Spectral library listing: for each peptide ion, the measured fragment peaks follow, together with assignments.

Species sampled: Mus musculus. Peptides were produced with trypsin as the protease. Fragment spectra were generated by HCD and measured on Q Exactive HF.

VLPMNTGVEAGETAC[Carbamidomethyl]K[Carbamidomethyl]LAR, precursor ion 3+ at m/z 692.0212
110.07 ... 14
120.08 ... 45
129.07 ... 9
129.10 ... 93
130.09 ... 11
130.30 ... 6
133.04 ... 16 "immonium C(cam)"
136.08 ... 24
141.10 ... 17
143.12 ... 20
145.10 ... 8
147.11 ... 18
153.10 ... 86
155.08 ... 11
157.10 ... 13
158.09 ... 9 "y1-NH3"
159.08 ... 10
162.09 ... 8
167.08 ... 8
169.10 ... 12
173.09 ... 7
175.12 ... 40 "y1"
176.01 ... 5
185.09 ... 6
185.17 ... 100 "a2"
186.12 ... 8
187.07 ... 15
187.11 ... 25
188.10 ... 8
195.08 ... 7
199.11 ... 7
201.09 ... 7
201.11 ... 72
201.12 ... 10
207.11 ... 9
212.10 ... 6
213.09 ... 19
213.12 ... 8
213.16 ... 19 "b2"
216.10 ... 35
226.12 ... 7
229.10 ... 52
229.12 ... 7
230.11 ... 7
232.14 ... 7
237.13 ... 7
240.13 ... 9 "int TGV-H2O"
244.17 ... 10
246.13 ... 7
246.16 ... 24 "y2"
249.12 ... 6
255.11 ... 8 "int NTG-H2O"
258.11 ... 8 "int EAG"
258.15 ... 18 "int TGV"
270.11 ... 8
273.12 ... 21 "int NTG"
303.30 ... 10
309.16 ... 7
313.15 ... 8
327.17 ... 7
329.13 ... 7
343.14 ... 53 "int PMN"
355.16 ... 5
359.24 ... 19 "y3"
360.24 ... 11
372.19 ... 13 "int NTGV"
398.23 ... 6
408.19 ... 7
416.20 ... 6
433.21 ... 6
444.19 ... 15 "int PMNT"
462.22 ... 7
483.20 ... 9
501.21 ... 10 "int PMNTG"
544.36 ... 26 "y4"
555.26 ... 7
567.29 ... 10 "y10²⁺"
572.29 ... 15
577.77 ... 7
600.28 ... 12 "int PMNTGV"
647.35 ... 9
674.44 ... 6
704.39 ... 43 "y5"
713.30 ... 7
775.43 ... 55 "y6"
813.30 ... 10
876.47 ... 51 "y7"
1005.51 ... 18 "y8"
1045.52 ... 6
1062.54 ... 76 "y9"
1133.57 ... 56 "y10"
1244.60 ... 9 "y11-H2O"
1245.61 ... 12 "y11-H2O+i"
1262.62 ... 59 "y11"
1361.69 ... 7 "y12"
1403.63 ... 6
1418.70 ... 14 "y13"
1419.70 ... 20 "y13+i"
1498.77 ... 7
1763.22 ... 7
ID confidence: very likely

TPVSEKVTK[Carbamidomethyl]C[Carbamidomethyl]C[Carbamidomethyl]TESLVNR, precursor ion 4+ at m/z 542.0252
110.07 ... 4
112.09 ... 3 "immonium R-NH3"
116.02 ... 3
116.07 ... 3
120.08 ... 6
127.05 ... 3
127.09 ... 5
129.10 ... 37
130.09 ... 3
133.04 ... 5 "immonium C(cam)"
136.08 ... 8
141.10 ... 5
153.07 ... 4
153.10 ... 8
155.08 ... 4
157.07 ... 4
158.09 ... 7 "y1-NH3"
169.10 ... 7 "int VS-H2O"
169.13 ... 45 "int PV-CO"
171.08 ... 4
171.11 ... 23 "a2"
173.13 ... 15 "int VT-CO"
175.12 ... 35 "y1"
178.06 ... 3
181.10 ... 3 "b2-H2O"
183.15 ... 3
185.17 ... 5 "int LV-CO"
186.12 ... 8 "int VN-CO"
187.11 ... 3 "int VS"
187.14 ... 8
189.09 ... 4 "int SE-CO"
197.13 ... 16 "int PV"
199.07 ... 5 "int SE-H2O"
199.11 ... 11 "b2"
201.12 ... 8 "int VT"
212.10 ... 4
213.16 ... 3 "int LV"
214.12 ... 3 "int VN"
215.14 ... 10
217.08 ... 6 "int SE"
238.08 ... 4
240.13 ... 8
243.13 ... 4
249.10 ... 6
249.16 ... 3
255.11 ... 7
256.09 ... 10
270.15 ... 9
272.14 ... 22 "y2-NH3"
274.10 ... 11
280.17 ... 3 "b3-H2O"
284.16 ... 8 "int PVS"
287.17 ... 3 "int TK[Carbamidomethyl]"
289.16 ... 25 "y2"
294.18 ... 4
298.18 ... 6 "b3"
321.07 ... 4 "int C[Carbamidomethyl]C[Carbamidomethyl]"
341.18 ... 6
345.18 ... 4 "int SEK"
354.18 ... 4
367.20 ... 3 "b4-H2O"
369.18 ... 5
371.21 ... 7
385.21 ... 4 "b4"
388.23 ... 78 "y3"
395.19 ... 3
396.17 ... 3
413.20 ... 3 "int PVSE"
426.24 ... 4
434.24 ... 20
436.24 ... 5
444.25 ... 10 "int VSEK"
447.20 ... 3 "int TK[Carbamidomethyl]C[Carbamidomethyl]"
496.24 ... 3 "b5-H2O"
501.31 ... 32 "y4"
514.25 ... 3 "b5"
525.30 ... 3
533.31 ... 22
545.29 ... 3
570.34 ... 3 "y5-H2O"
571.32 ... 4 "y5-NH3"
588.35 ... 100 "y5"
640.37 ... 3 "int PVSEKV"
642.35 ... 3 "b6"
696.37 ... 37
699.38 ... 9 "y6-H2O"
712.39 ... 3
712.84 ... 3 "y11²⁺"
717.39 ... 21 "y6"
809.45 ... 6
818.44 ... 11 "y7"
826.42 ... 3 "y13²⁺"
841.43 ... 8
890.44 ... 5
978.47 ... 10 "y8"
1120.49 ... 3 "y9-H2O"
1138.50 ... 14 "y9"
1323.61 ... 3 "y10"
1424.66 ... 3 "y11"
1425.66 ... 3 "y11+i"
ID confidence: very likely